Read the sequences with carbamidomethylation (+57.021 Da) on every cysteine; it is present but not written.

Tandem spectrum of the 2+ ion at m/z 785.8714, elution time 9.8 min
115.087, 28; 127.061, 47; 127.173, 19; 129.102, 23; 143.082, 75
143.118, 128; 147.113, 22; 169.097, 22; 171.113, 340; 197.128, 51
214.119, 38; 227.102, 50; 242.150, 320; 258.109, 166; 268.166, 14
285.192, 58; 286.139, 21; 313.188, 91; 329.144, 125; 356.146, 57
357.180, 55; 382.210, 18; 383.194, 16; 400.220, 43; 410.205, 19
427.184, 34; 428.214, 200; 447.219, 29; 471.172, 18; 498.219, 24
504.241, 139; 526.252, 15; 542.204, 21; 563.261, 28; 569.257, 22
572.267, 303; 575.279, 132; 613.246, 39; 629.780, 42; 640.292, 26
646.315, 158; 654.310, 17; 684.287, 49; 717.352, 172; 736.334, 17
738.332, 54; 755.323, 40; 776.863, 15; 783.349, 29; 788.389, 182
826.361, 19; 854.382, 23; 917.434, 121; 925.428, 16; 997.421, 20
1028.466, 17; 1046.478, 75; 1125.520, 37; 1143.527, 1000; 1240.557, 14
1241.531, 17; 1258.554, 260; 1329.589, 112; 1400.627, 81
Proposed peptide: VAAADPEEAAAAGGNEK [near certain]
Modifications: none
Theoretical neutral mass: 1569.7271 Da
Bond coverage: 14 of 16
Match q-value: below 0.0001
Source protein: H/ACA ribonucleoprotein complex subunit 2 (F2P81_024774, A0A2U9B765)
Organism: Scophthalmus maximus
Measured neutral mass: 1569.728 Da
Order taken from the database: G14-E16
Fragment ions:
  115.087 internal AA-CO
  129.102 y1-H2O
  143.082 internal AA
  143.118 a2
  147.113 y1
  171.113 b2
  214.119 internal AAA
  227.102 internal PE
  242.150 b3
  258.109 internal AAD
  285.192 a4
  313.188 b4
  329.144 internal AAAD
  356.146 internal PEE
  400.220 a5
  410.205 b5-H2O
  427.184 internal PEEA
  428.214 b5
  447.219 y4
  471.172 internal DPEE
  498.219 internal PEEAA
  504.241 y5
  563.261 y12-H2O++
  569.257 internal PEEAAA
  572.267 y12++
  575.279 y6
  629.780 y13++
  646.315 y7
  654.310 b7
  717.352 y8
  736.334 y16++
  776.863 precursor-H2O++
  783.349 b8
  788.389 y9
  854.382 b9
  917.434 y10
  925.428 b10
  1028.466 y11-H2O
  1046.478 y11
  1125.520 y12-H2O
  1143.527 y12
  1241.531 y13-NH3
  1258.554 y13
  1329.589 y14
  1400.627 y15

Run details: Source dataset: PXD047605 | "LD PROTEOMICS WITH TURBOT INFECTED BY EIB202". organism=Scophthalmus maximus. The protease here was trypsin. Measured on Q Exactive HF (HCD).